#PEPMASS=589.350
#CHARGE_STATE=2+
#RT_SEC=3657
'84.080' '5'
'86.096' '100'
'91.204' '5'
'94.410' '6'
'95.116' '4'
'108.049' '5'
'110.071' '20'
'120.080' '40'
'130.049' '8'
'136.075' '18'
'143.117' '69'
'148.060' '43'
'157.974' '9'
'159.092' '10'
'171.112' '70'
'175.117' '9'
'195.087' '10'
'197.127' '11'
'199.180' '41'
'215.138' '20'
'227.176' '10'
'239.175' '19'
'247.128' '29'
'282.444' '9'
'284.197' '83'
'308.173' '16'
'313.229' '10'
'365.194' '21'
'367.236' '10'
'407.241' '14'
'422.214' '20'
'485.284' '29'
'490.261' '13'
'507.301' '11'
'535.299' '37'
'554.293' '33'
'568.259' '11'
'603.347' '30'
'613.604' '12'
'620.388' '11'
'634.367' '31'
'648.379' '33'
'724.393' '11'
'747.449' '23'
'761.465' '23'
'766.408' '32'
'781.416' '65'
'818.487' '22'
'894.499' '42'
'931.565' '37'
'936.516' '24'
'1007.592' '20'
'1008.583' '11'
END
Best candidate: GILLGAVHGIVE
Confidence: confident, 99%
Calculated mass: 1176.6867 Da; Matched intensity: 60%; Source protein: Ketol-acid reductoisomerase, chloroplastic (At3g58610, Q05758); Residues: 315-326; Organism: Arabidopsis thaliana; Neutral mass: 1176.685 Da
Fragment ions:
- y1, 148.060
- y2, 247.128
- y5, 554.293
- y7, 724.393
- y8, 781.416
- y9, 894.499
- y10, 1007.592
- b2, 171.112
- b3, 284.197
- b8, 761.465
- b9, 818.487
- b10, 931.565
- y1-H2O, 130.049
- a2, 143.117
- internal HG, 195.087
- internal IL-CO, 199.180
- internal IL, 227.176
- internal AVH, 308.173
- internal GAVH, 365.194
- internal VHGI, 407.241
- imm L/I, 86.096
- imm H, 110.071

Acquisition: The sample originates from Arabidopsis thaliana. Recorded for this sample: material: seedlings; time: 1 week old; genotype: wild type; treatment: GFP-Trap pull-down; extract: GFP-Trap immunoprecipitate, on-bead digest. The peptides result from digestion with trypsin. Acquisition details: instrument Orbitrap Eclipse, fragmentation HCD.